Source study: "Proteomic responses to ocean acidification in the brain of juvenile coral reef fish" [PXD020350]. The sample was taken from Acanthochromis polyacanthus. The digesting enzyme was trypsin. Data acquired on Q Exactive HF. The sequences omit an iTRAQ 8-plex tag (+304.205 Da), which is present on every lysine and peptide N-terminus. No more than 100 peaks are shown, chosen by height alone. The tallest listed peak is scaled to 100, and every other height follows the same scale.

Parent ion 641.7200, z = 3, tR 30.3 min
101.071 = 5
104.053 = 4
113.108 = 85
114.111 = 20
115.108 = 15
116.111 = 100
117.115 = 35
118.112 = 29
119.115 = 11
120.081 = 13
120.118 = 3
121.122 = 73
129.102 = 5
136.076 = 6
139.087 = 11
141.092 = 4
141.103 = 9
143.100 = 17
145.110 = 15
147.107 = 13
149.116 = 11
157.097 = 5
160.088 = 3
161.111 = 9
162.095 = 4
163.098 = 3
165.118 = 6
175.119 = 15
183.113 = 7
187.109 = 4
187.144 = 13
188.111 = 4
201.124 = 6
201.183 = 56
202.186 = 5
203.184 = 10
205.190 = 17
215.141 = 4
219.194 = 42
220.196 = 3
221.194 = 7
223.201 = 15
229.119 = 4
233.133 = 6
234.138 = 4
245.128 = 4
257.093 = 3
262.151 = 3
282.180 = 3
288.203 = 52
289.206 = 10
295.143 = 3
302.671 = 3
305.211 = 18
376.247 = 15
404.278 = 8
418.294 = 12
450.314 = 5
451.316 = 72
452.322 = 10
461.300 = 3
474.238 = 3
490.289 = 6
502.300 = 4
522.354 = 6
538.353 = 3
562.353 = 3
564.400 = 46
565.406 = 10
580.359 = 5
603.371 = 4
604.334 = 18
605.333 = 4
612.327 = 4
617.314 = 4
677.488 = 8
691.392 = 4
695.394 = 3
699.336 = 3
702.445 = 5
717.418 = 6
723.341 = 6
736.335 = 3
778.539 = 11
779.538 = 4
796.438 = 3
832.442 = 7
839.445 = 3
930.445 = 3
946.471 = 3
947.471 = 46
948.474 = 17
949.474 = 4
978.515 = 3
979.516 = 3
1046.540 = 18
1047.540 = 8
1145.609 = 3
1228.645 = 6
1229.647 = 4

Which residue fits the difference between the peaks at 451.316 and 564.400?
Difference 113.084, in line with leucine or isoleucine (L/I) (residue mass 113.084).

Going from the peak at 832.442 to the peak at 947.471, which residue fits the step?
Observed difference: 115.029. Matching residue: aspartate (D). Residue mass: 115.027.

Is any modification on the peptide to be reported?
Modifications to report: none.

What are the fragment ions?
451.316	y1 +K
564.400	y2 +I
677.488	y3 +I
778.539	y4 +T
376.247	b1 +A
490.289	b2 +N
604.334	b3 +N
717.418	b4 +L
832.442	b5 +D
947.471	b6 +D
1046.540	b7 +V
1145.609	b8 +V
930.445	b6-NH3
1228.645	b9-H2O
305.211	cleaved tag
113.108	reporter
114.111	reporter
115.108	reporter
116.111	reporter
117.115	reporter
118.112	reporter
119.115	reporter
120.118	reporter
121.122	reporter
452.322	y1+i
565.406	y2+i
605.333	b3+i
779.538	y4+i
948.474	b6+i
949.474	b6+2i
1047.540	b7+i
1229.647	b9-H2O+i

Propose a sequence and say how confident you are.
ANNLDDVVTIIK
Assignment confidence: 90%

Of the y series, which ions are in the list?
y1, y2, y3 and y4.

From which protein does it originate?
type I protein arginine methyltransferase (A0A3Q1FRS1), residues 109 to 120 (other genes whose proteins hold it: 1).

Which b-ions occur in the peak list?
b1, b2, b3, b4, b5, b6, b7 and b8.

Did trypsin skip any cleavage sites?
No, none.